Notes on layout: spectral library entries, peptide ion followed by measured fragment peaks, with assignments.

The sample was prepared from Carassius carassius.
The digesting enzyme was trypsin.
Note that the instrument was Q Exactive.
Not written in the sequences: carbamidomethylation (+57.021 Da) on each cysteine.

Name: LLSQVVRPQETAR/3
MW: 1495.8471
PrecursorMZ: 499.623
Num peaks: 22
162.395 2
175.119 1 y1
199.180 7 a2
201.122 1 internal LS
216.098 2 internal SQ
237.123 2
349.687 1
418.673 2
429.237 1 y7^2
466.578 1
478.770 4 y8^2
546.825 2
592.338 1 y10^2
649.610 4
684.362 2
692.281 1
701.358 2 y6
713.922 2
878.481 2
1055.593 11 y9
1270.685 100 y11
1383.771 18 y12
Probability: 99%